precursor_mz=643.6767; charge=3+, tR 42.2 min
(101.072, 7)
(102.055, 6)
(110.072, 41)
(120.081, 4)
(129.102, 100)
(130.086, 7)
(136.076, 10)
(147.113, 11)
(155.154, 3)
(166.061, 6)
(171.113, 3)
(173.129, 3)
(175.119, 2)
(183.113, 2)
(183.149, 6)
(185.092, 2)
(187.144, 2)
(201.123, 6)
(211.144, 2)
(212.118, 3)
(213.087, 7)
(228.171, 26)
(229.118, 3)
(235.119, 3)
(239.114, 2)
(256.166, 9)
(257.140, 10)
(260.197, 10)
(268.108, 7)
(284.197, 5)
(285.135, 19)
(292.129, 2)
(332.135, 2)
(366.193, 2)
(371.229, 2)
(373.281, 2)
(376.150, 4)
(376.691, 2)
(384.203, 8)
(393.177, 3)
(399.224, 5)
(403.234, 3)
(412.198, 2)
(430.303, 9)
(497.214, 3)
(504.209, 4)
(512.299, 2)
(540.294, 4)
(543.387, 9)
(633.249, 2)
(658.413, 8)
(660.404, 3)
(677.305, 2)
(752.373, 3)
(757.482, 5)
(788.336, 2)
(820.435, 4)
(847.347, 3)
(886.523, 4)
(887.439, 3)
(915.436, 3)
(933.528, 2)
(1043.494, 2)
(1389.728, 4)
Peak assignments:
| m/z | ion |
|---|---|
| 147.113 | y1 +K |
| 260.197 | y2 +I |
| 373.281 | y3 +L |
| 187.144 | y3++ |
| 430.303 | y4 +G |
| 543.387 | y5 +I |
| 658.413 | y6 +D |
| 757.482 | y7 +V |
| 886.523 | y8 +E |
| 1389.728 | y12 |
| 256.166 | b2 +[Carbamidomethyl]-VV |
| 403.234 | b3 +F |
| 540.294 | b4 +H |
| 752.373 | b6 +PD |
| 376.691 | b6++ |
| 915.436 | b7 +Y |
| 1043.494 | b8 +Q |
| 130.086 | y1-NH3 |
| 129.102 | a1 |
| 228.171 | a2 |
| 512.299 | a4 |
| 887.439 | a7 |
| 171.113 | int(IG) |
| 185.092 | int(PD-CO) |
| 201.123 | int(EV-CO) |
| 213.087 | int(PD) |
| 229.118 | int(EV) |
| 235.119 | int(HP) |
| 257.140 | int(FH-CO) |
| 284.197 | int(IGL) |
| 285.135 | int(FH) |
| 292.129 | int(YQ) |
| 376.150 | int(PDY) |
| 384.203 | int(VFH) |
| 399.224 | int(DIGL) |
| 497.214 | int(FHPD) |
| 504.209 | int(PDYQ) |
| 633.249 | int(PDYQE) |
| 101.072 | imm Q |
| 102.055 | imm E |
| 110.072 | imm H |
| 120.081 | imm F |
| 136.076 | imm Y |
Top hit: [Carbamidomethyl]-VVFHPDYQEVDIGLIK, 0.70
Observed mass: 1928.008 Da

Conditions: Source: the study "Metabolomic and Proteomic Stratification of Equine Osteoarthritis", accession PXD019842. Sample organism: Equus caballus. Experimental condition: material: synovial fluid; extract: native (no depletion). Digestion was done with trypsin. Analysis was carried out on Q Exactive.